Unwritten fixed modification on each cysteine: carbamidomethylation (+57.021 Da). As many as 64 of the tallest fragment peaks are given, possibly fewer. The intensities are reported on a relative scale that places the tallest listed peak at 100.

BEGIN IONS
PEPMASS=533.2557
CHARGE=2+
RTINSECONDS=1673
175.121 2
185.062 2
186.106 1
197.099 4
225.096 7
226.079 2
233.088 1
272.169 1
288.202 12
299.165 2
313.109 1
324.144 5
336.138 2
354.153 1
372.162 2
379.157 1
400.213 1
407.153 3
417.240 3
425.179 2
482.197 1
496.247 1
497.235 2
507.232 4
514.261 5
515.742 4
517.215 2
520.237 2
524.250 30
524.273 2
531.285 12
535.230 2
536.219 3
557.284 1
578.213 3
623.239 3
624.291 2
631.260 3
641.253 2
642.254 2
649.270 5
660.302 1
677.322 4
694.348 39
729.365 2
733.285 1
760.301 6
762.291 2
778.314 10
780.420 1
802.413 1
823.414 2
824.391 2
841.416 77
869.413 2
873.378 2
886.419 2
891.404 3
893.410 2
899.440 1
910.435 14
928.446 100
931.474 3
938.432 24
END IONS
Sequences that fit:
* HSFYNELR [very high]
Mods: none
Formula: C48H68N14O14
Monoisotopic mass: 1064.5039 Da
Intensity explained: 80%
Bonds covered: 7 of 7
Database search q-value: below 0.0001
Specificity: one end was not made by the enzyme
Order taken from the database: none
Interpreted peaks: 175.121 -> y1, 197.099 -> a2, 225.096 -> b2, 288.202 -> y2, 354.153 -> b3-H2O, 372.162 -> b3, 400.213 -> y3-NH3, 407.153 -> internal YNE, 417.240 -> y3, 425.179 -> internal FYN, 507.232 -> a4, 514.261 -> y4-NH3, 517.215 -> b4-H2O, 520.237 -> internal YNEL, 524.250 -> precursor-H2O++, 531.285 -> y4, 535.230 -> b4, 631.260 -> b5-H2O, 649.270 -> b5, 677.322 -> y5-NH3, 694.348 -> y5, 760.301 -> b6-H2O, 778.314 -> b6, 823.414 -> y6-H2O, 824.391 -> y6-NH3, 841.416 -> y6, 873.378 -> b7-H2O, 891.404 -> b7, 910.435 -> y7-H2O, 928.446 -> y7

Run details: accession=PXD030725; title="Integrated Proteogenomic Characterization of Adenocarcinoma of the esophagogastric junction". Source species: Homo sapiens. Digestion of the proteins employed trypsin. MS instrument: autoflex.